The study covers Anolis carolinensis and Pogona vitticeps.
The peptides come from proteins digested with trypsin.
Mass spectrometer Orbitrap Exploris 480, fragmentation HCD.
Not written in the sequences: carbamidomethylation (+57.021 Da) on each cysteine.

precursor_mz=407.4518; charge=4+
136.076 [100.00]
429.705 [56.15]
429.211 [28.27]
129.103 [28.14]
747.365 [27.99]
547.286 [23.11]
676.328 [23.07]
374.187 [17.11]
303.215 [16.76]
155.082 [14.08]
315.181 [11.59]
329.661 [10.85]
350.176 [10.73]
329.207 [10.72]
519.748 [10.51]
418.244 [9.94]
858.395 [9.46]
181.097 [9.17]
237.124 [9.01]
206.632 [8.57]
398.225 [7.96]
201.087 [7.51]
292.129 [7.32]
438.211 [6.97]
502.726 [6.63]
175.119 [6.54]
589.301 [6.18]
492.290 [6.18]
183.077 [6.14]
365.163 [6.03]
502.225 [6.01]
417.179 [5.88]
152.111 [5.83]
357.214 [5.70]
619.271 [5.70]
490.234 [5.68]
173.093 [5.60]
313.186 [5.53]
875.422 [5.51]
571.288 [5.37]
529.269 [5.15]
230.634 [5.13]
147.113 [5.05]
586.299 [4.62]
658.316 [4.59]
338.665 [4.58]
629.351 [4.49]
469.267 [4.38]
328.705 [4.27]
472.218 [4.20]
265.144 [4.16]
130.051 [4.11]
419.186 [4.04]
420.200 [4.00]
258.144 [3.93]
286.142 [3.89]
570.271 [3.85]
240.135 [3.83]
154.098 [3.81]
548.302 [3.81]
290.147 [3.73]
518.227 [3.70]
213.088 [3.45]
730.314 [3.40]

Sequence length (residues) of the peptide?
13 residues in total.

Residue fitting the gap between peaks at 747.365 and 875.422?
For a gap of 128.057, the match is glutamine (Q), with residue mass 128.059.

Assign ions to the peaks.
147.113 = y1; 303.215 = y2; 152.111 = y2²⁺; 418.244 = y3; 547.286 = y4; 676.328 = y5; 338.665 = y5²⁺; 747.365 = y6; 374.187 = y6²⁺; 875.422 = y7; 438.211 = y7²⁺; 519.748 = y8²⁺; 570.271 = y9²⁺; 357.214 = b3; 589.301 = b5; 129.103 = y1-H2O; 529.269 = y4-H2O; 265.144 = y4-H2O²⁺; 658.316 = y5-H2O; 329.661 = y5-H2O²⁺; 858.395 = y7-NH3; 429.211 = y7-H2O²⁺; 429.705 = y7-NH3²⁺; 571.288 = b5-H2O; 173.093 = internal AE-CO; 183.077 = internal AE-H2O; 201.087 = internal AE; 240.135 = internal KE-H2O; 258.144 = internal KE; 292.129 = internal YQ; 490.234 = internal KEMT; 136.076 = immonium Y

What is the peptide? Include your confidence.
1) VKEMTYQAEEDRK, probability 99%

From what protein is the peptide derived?
Myosin tail domain-containing protein (A0A803SV09, Anolis carolinensis), residues 802 to 814 (shared; other genes: 2).